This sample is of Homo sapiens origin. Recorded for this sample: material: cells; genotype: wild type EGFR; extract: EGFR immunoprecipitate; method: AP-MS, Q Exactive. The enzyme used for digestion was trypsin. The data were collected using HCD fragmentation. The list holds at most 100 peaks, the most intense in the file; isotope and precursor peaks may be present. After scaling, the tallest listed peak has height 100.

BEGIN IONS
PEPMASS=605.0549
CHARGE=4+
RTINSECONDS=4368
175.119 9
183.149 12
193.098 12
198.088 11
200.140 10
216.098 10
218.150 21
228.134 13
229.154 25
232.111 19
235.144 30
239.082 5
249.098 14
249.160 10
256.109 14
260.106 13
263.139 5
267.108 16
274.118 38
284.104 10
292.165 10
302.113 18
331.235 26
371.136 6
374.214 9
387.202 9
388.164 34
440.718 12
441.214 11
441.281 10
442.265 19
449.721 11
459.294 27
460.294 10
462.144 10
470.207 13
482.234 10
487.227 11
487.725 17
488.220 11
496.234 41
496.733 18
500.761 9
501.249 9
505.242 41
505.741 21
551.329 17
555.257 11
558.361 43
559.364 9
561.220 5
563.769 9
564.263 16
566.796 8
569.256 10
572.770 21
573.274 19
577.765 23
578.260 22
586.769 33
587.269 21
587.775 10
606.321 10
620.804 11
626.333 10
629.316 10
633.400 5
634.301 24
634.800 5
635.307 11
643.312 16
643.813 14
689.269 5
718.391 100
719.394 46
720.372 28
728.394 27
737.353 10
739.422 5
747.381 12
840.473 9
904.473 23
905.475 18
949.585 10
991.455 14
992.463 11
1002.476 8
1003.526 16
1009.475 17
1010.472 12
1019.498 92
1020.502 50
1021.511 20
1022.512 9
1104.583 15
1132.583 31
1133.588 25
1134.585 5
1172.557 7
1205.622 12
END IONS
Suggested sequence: EHKDNIGSQYLLN[Deamidated]WC[Carbamidomethyl]VQIAK
Match probability: 0.99
Molecular formula: C107H165N29O33S
Monoisotopic mass: 2416.1845 Da
Mass error: +2.5 ppm
Protein match: Epidermal growth factor receptor (EGFR, P00533)
Residues: 804-823
Interpreted peaks: 198.09 = int. SQ-H2O, 200.14 = y2-H2O, 216.10 = int. SQ, 218.15 = y2, 228.13 = int. NI, 232.11 = int. C[Carbamidomethyl]V-CO, 249.10 = b2-H2O, 260.11 = int. C[Carbamidomethyl]V, 267.11 = b2, 274.12 = int. N[Deamidated]W-CO, 302.11 = int. N[Deamidated]W, 331.24 = y3, 388.16 = int. C[Carbamidomethyl]VQ, 441.21 = b8 2+, 441.28 = y4-H2O, 442.27 = y4-NH3, 459.29 = y4, 460.29 = y4 13C, 462.14 = int. N[Deamidated]WC[Carbamidomethyl], 496.23 = b9-H2O 2+, 496.73 = b9-H2O 2+ 13C, 501.25 = int. C[Carbamidomethyl]VQI, 505.24 = b9 2+, 505.74 = b9 2+ 13C, 558.36 = y5, 559.36 = y5 13C, 566.80 = y9 2+, 577.77 = b10-H2O 2+, 586.77 = b10 2+, 587.27 = b10 2+ 13C, 587.78 = b10 2+ 13C2, 634.30 = b11-H2O 2+, 634.80 = b11-H2O 2+ 13C, 643.31 = b11 2+, 643.81 = b11 2+ 13C, 718.39 = y6, 719.39 = y6 13C, 737.35 = b6, 904.47 = y7, 905.48 = y7 13C, 991.46 = b9-H2O, 992.46 = b9-H2O 13C, 1002.48 = y8-NH3, 1009.48 = b9, 1010.47 = b9 13C, 1019.50 = y8, 1020.50 = y8 13C, 1021.51 = y8 13C2, 1022.51 = y8 13C3, 1132.58 = y9, 1133.59 = y9 13C, 1134.59 = y9 13C2